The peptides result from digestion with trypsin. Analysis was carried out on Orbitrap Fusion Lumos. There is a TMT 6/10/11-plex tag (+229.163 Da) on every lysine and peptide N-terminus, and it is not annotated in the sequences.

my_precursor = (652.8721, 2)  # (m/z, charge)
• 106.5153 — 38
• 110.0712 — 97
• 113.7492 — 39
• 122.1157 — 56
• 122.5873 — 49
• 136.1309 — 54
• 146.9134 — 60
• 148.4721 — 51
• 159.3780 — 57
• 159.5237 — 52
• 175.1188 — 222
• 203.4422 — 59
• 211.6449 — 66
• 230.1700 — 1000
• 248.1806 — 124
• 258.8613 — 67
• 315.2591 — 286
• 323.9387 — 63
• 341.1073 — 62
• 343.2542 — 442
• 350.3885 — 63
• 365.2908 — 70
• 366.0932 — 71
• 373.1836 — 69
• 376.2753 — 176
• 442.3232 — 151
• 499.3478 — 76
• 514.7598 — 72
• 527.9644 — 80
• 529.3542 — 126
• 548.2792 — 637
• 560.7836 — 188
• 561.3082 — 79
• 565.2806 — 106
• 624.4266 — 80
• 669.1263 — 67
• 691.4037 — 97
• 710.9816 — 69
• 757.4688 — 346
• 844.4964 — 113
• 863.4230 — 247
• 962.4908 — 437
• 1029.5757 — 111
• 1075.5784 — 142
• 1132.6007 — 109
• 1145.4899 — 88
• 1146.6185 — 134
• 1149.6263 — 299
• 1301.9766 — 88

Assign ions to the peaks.
y1 = 175.1188, y5 = 548.2792, y8 = 863.4230, y9 = 962.4908, b1 = 343.2542, b2 = 442.3232, b3 = 529.3542, b5 = 757.4688, b6 = 844.4964, b8 = 1029.5757, y3-17 = 373.1836, b4-18 = 624.4266, a1 = 315.2591, intact tag = 230.1700

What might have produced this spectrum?
IVSLDSANTR
Conf.: 0.99
Alternative assignments: n/a

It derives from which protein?
RAS protein activator like 2 (A0A8C0M9M6), residues 1362 to 1371 (other genes whose proteins hold it: 8).

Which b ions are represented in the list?
b1, b2, b3, b5, b6 and b8.

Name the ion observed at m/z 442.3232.
The peak at m/z 442.3232 is the ion b2, which here means the first 2 residues (IV), charge 1+.